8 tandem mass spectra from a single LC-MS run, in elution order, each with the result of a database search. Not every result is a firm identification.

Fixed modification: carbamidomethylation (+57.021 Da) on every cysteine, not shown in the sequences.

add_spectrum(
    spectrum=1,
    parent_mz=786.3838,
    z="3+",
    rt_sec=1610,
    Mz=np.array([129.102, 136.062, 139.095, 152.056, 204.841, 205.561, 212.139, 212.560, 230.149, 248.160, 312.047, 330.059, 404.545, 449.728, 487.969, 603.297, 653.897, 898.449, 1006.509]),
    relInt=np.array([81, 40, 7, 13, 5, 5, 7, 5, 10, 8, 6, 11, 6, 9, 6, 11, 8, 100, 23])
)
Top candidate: TKPTQAAGPSS(+79.97)PQKPPTPEETK (weak); alternatively TKPTQAAGPS(+79.97)SPQKPPTPEETK (very weak); alternatively T(+79.97)KPTQAAGPSSPQKPPTPEETK (very weak)
The doubt is over which residue is modified.
Marked peaks (top candidate): 248.160: y2, 603.297: y5, 898.449: y8, 449.728: y8++, 230.149: b2, 129.102: y1-H2O, 212.139: b2-H2O, 1006.509: b20-H3PO4++

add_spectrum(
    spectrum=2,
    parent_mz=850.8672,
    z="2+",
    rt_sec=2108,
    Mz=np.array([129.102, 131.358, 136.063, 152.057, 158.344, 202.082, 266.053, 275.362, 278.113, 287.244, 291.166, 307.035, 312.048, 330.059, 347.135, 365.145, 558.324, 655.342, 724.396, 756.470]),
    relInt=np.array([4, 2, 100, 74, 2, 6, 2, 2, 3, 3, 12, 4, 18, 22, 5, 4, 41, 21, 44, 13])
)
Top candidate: NSYNNSQAPS(+79.97)PGLGSK (strong)
Modified residues: phosphorylation on S10 | Formula: C67H106N21O29P | Error: -0.3 ppm | Intensity explained: 30% | Protein: AF4/FMR2 family member 4 (AFF4, Q9UHB7) | Taxon: Homo sapiens
Marked peaks: 291.166: y3, 558.324: y6, 202.082: b2, 365.145: b3, 129.102: y1-H2O, 724.396: y8-H3PO4, 347.135: b3-H2O

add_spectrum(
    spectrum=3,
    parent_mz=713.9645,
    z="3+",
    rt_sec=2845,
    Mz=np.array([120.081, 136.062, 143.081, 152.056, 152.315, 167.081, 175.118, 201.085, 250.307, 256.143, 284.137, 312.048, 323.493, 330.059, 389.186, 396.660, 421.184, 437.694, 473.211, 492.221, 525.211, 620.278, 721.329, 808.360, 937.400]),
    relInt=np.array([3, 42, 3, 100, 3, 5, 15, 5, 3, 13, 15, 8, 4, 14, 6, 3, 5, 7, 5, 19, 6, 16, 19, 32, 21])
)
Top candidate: AAPWGSNPS(+79.97)PSAESTQAMDR (moderate); alternatively AAPWGS(+79.97)NPSPSAESTQAMDR (very weak); alternatively AAPWGSNPSPS(+79.97)AESTQAMDR (very weak)
The doubt is over which residue is modified.
Protein: Dedicator of cytokinesis protein 7 (DOCK7, Q96N67) | Taxon: Homo sapiens
Marked peaks (top candidate): 175.118: y1, 421.184: y3, 492.221: y4, 620.278: y5, 721.329: y6, 808.360: y7, 937.400: y8, 143.081: b2

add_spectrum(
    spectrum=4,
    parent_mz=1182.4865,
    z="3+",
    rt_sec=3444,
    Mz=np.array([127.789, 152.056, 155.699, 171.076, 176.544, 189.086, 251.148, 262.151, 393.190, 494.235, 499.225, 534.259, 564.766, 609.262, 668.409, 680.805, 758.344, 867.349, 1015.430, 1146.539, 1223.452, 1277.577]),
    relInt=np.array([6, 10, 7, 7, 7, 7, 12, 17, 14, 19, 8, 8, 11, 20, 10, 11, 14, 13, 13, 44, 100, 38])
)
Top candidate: HLAGYESSSTLMTSELESTSLGDS(+79.97)DEEDTMSR (moderate)
Marked peaks: 262.151: y2, 393.190: y3, 494.235: y4, 609.262: y5, 867.349: y7, 251.148: b2, 758.344: b7, 1146.539: b11, 1277.577: b12, 1223.452: y11-H3PO4, 564.766: b11-H2O++, 680.805: b13-H2O++, 171.076: int(ST-H2O), 189.086: int(ST)

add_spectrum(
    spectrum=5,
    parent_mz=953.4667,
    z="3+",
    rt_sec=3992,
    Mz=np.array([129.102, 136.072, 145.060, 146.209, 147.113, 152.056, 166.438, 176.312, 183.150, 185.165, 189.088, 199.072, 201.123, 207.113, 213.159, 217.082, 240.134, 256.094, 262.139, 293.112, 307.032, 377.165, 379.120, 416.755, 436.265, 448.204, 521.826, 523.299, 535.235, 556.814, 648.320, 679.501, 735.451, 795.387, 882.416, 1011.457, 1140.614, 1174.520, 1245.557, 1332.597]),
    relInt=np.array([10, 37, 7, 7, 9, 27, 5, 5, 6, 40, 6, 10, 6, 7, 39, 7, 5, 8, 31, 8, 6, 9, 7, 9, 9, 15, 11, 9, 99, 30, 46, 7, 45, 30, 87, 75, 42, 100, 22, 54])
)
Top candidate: VLSPLRS(+79.97)PPLIGSESAYESFLSADDK (weak); alternatively VLS(+79.97)PLRSPPLIGSESAYESFLSADDK (weak)
The doubt is over which residue is modified.
Protein: Microtubule-associated protein 1B (MAP1B, P46821) | Taxon: Homo sapiens
Marked peaks (top candidate): 147.113: y1, 262.139: y2, 377.165: y3, 189.088: y3++, 448.204: y4, 535.235: y5, 648.320: y6, 795.387: y7, 882.416: y8, 1011.457: y9, 1174.520: y10, 1245.557: y11, 1332.597: y12, 213.159: b2, 1140.614: b10, 129.102: y1-H2O, 735.451: b7-H3PO4, 416.755: b8-H3PO4++, 521.826: b10-H3PO4++, 185.165: a2, 145.060: int(GS), 199.072: int(SE-H2O), 201.123: int(LS), 217.082: int(SE), 293.112: int(YE)

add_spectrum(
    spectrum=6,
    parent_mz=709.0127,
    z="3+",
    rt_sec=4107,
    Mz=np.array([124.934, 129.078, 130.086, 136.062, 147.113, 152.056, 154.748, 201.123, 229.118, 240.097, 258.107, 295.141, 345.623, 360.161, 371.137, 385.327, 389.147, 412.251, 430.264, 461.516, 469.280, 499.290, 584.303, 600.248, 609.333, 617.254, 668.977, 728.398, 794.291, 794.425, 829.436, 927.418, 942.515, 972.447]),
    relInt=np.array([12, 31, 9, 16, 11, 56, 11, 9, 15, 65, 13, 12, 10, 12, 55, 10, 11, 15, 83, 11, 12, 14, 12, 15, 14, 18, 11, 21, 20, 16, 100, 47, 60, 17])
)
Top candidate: EQMIDLQNLLTTQS(+79.97)PSVK (strong)
Modified residues: phosphorylation on S14 | Formula: C87H150N23O34PS | Error: -0.5 ppm | Intensity explained: 67% | Protein: U3 small nucleolar RNA-associated protein 14 homolog A (UTP14A, Q9BVJ6) | Taxon: Homo sapiens
Marked peaks: 147.113: y1, 430.264: y4, 927.418: y8, 258.107: b2, 389.147: b3, 617.254: b5, 972.447: b8, 130.086: y1-NH3, 412.251: y4-H2O, 499.290: y5-H3PO4, 728.398: y7-H3PO4, 829.436: y8-H3PO4, 942.515: y9-H3PO4, 240.097: b2-H2O, 371.137: b3-H2O, 201.123: int(ID-CO), 229.118: int(ID)

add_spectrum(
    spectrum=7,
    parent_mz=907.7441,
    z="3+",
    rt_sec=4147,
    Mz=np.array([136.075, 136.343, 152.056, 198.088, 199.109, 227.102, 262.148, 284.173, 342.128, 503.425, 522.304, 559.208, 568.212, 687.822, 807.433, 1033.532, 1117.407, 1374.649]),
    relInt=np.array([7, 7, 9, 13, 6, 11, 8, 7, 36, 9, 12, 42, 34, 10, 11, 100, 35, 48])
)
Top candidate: HNS(+79.97)WDTVNTVLPEDPEVADLFSR (weak); alternatively HNSWDT(+79.97)VNTVLPEDPEVADLFSR (very weak)
The doubt is over which residue is modified.
Protein: Ankyrin repeat and BTB/POZ domain-containing protein 2 (ABTB2, Q8N961) | Taxon: Homo sapiens
Marked peaks (top candidate): 262.148: y2, 522.304: y4, 807.433: y7, 1033.532: y9, 1374.649: y12, 687.822: y12++, 568.212: b9++, 1117.407: b9-H2O, 559.208: b9-H2O++, 199.109: int(PE-CO), 227.102: int(PE), 342.128: int(PED)

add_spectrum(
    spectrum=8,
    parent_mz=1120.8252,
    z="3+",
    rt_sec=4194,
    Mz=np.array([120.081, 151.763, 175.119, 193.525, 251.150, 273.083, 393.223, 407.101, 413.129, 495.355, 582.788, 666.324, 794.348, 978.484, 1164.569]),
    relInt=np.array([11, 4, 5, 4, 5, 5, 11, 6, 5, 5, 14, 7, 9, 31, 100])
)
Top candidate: LHAVDEELASS(+79.97)PVCMDSFQPMDDSLIAFR (weak); alternatively LHAVDEELASSPVCMDS(+79.97)FQPMDDSLIAFR (very weak); alternatively LHAVDEELAS(+79.97)SPVCMDSFQPMDDSLIAFR (very weak)
The doubt is over which residue is modified.
Marked peaks (top candidate): 175.119: y1, 393.223: y3, 1164.569: y10, 582.788: y10++, 251.150: b2, 978.484: b9, 120.081: imm F

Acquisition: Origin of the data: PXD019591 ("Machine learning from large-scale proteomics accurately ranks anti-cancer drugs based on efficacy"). The origin of the sample is Homo sapiens. Experimental condition: material: cancer cell line. The proteins had been digested by trypsin. The instrument used was Q Exactive Plus.